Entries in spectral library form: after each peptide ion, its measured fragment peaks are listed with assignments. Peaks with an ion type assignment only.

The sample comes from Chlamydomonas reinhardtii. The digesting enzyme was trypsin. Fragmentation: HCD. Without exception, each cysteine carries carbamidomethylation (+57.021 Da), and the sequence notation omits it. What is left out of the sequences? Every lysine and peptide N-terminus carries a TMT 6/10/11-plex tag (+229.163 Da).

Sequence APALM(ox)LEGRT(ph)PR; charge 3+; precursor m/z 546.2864
112.086 5 imm R-NH3
158.092 3 y1-NH3
175.118 41 y1
230.169 54 whole tag
255.144 10 y2-NH3
272.170 100 y2
273.211 12 a1
284.668 12 y5-H3PO4^2+
301.206 31 b1
355.208 3 y3-H3PO4
441.301 5 a3
469.295 31 b3
554.383 9 a4
568.329 3 y5-H3PO4
582.379 27 b4
634.353 7 b10-H3PO4^2+
665.419 11 b5-CH4SO
Confidence: very high

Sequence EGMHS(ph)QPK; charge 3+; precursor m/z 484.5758
110.071 83 imm H
230.169 29 whole tag
237.167 10 y2^2+
342.669 13 b4^2+
359.210 6 b1
376.274 29 y1
377.179 31 b5-H3PO4^2+
404.235 9 y5-H3PO4^2+
416.232 29 b2
441.208 19 b6-H3PO4^2+
451.914 31 parent-H3PO4^3+
473.326 100 y2
519.277 32 a3
547.272 71 b3
583.373 2 y3-H2O
584.358 11 y3-NH3
656.335 6 a4
670.406 8 y4-H3PO4
684.330 6 b4
753.351 9 b5-H3PO4
881.411 3 b6-H3PO4
Confidence: very high

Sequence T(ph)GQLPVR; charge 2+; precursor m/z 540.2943
112.087 5 imm R-NH3
158.092 7 y1-NH3
175.119 54 y1
230.170 19 whole tag
257.160 4 y2-NH3
354.212 37 y3-NH3
370.227 4 b2-H3PO4
371.239 24 y3
411.183 6 b1
467.296 4 y4-NH3
484.323 11 y4
491.304 100 parent-H3PO4^2+
498.286 15 b3-H3PO4
531.287 4 parent-H2O^2+
568.268 3 a3
578.252 3 b3-H2O
596.263 14 b3
611.369 18 b4-H3PO4
612.383 4 y5
669.402 24 y6
681.352 6 a4
708.423 3 b5-H3PO4
709.346 14 b4
Confidence: very high

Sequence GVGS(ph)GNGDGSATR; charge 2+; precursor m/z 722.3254
112.087 2 imm R-NH3
158.092 3 y1-NH3
175.118 11 y1
230.169 9 whole tag
259.138 5 y2-NH3
259.195 2 a1
276.165 2 y2
287.190 9 b1
330.174 2 y3-NH3
347.201 1 y3
358.263 6 a2
386.257 8 b2
443.278 4 b3
473.244 3 y5-H2O
491.254 37 y5
512.300 7 b4-H3PO4
569.320 2 b5-H3PO4
663.302 2 y7
673.332 100 parent-H3PO4^2+
683.363 3 b6-H3PO4
740.386 2 b7-H3PO4
760.317 1 y8-NH3
834.365 6 y9
855.410 14 b8-H3PO4
903.386 2 y10-H3PO4
912.429 1 b9-H3PO4
960.406 5 y11-H3PO4
999.463 3 b10-H3PO4
1059.477 2 y12-H3PO4
1070.499 2 b11-H3PO4
Confidence: very high